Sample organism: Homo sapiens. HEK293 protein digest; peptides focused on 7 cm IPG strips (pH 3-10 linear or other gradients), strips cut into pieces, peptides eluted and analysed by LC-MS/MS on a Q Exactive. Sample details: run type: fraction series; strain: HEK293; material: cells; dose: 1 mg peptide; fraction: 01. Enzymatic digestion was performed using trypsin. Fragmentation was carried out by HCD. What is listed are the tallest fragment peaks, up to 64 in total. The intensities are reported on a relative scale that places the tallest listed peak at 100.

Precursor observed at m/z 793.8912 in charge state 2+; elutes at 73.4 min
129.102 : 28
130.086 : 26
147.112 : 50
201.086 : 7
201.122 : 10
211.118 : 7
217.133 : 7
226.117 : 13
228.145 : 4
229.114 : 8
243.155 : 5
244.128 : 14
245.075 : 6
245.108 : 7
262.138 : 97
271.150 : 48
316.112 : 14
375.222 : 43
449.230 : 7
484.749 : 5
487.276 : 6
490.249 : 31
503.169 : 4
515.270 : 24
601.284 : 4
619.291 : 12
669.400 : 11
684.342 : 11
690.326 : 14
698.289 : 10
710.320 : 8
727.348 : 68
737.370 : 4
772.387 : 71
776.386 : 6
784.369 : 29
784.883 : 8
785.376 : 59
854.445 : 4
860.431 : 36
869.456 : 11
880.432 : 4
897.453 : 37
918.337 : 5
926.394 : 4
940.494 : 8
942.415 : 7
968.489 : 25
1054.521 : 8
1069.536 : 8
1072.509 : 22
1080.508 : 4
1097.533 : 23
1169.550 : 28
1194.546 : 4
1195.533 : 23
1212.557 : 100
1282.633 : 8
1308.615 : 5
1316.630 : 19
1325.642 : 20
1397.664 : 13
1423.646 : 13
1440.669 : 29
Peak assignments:
m/z 147.112: y1+
m/z 262.138: y2+
m/z 375.222: y3+
m/z 490.249: y4+
m/z 619.291: y5+
m/z 690.326: y6+
m/z 860.431: y8+
m/z 1072.509: y10+
m/z 1316.630: y12+
m/z 271.150: b2+
m/z 515.270: b4+
m/z 727.348: b6+
m/z 784.369: b7+
m/z 897.453: b8+
m/z 449.230: b8++
m/z 968.489: b9+
m/z 484.749: b9++
m/z 1097.533: b10+
m/z 1212.557: b11+
m/z 1325.642: b12+
m/z 1440.669: b13+
m/z 129.102: y1-H2O+
m/z 130.086: y1-NH3+
m/z 244.128: y2-H2O+
m/z 601.284: y5-H2O+
m/z 710.320: b6-NH3+
m/z 880.432: b8-NH3+
m/z 1080.508: b10-NH3+
m/z 1194.546: b11-H2O+
m/z 1195.533: b11-NH3+
m/z 1308.615: b12-NH3+
m/z 1423.646: b13-NH3+
m/z 243.155: a2+
m/z 487.276: a4+
m/z 869.456: a8+
m/z 940.494: a9+
m/z 1069.536: a10+
m/z 784.883: p-H2O++
m/z 785.376: p-NH3++
m/z 201.086: internal-AE
m/z 245.075: internal-ED
m/z 316.112: internal-AED
Ranked matches: {"(carb)-ARPFPDGLAEDIDK": "99%"}
Formula: C69H107N19O24
Precursor error: -3.6 ppm
Bond coverage: 10 of 13
From protein: Elongation factor 2 (EEF2, P13639)